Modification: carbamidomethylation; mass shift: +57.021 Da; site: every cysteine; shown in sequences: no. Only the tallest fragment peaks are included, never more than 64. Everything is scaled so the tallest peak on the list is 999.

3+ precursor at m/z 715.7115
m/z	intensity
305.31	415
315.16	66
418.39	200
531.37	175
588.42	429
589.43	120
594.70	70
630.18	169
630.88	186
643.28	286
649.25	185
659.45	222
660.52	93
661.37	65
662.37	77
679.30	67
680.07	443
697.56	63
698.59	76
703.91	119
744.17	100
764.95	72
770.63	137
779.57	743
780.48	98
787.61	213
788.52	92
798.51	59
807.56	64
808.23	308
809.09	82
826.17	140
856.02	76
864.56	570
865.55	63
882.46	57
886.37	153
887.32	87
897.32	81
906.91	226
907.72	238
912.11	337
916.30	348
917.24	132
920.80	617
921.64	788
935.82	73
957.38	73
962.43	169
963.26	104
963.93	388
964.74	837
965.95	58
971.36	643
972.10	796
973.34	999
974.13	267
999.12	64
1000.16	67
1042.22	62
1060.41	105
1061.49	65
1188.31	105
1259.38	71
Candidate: SINPDEAVAYGAAVQAGLLTGK - 99%
PTMs: none
Calculated mass: 2144.1113 Da
Precursor mass error: +0.6 ppm
Precursor neutral mass: 2144.113 Da
Residues the ladder does not order: S1-I2, P4-A9, G11-A13
Assigned peaks:
y3: 305.31
y4: 418.39
y5: 531.37
y6: 588.42
y7: 659.45
y8: 787.61
y9: 886.37
y19++: 916.30
y20++: 973.34
b3: 315.16
b9: 897.32
b10: 1060.41
b13++: 630.18
b14++: 680.07
b15++: 744.17
b16++: 779.57
b17++: 808.23
b18++: 864.56
b19++: 920.80
b20++: 971.36
b21++: 1000.16
b19-H2O++: 912.11
a8: 798.51
b16-H2O++ or y8-NH3: 770.63
y6 isotope: 589.43
y8 isotope: 788.52
y9 isotope: 887.32
b10 isotope: 1061.49

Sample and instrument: Microbial isolates from water of two industrial radionuclide storage pools were cultured and identified by tandem mass spectrometry proteotyping (phylopeptidomics). Each isolate proteome was analysed to determine its taxonomy, with no experimental comparison between conditions. The digesting enzyme was trypsin. The spectra were recorded on LTQ Orbitrap. The fragment scans are low resolution (about ±0.5 m/z).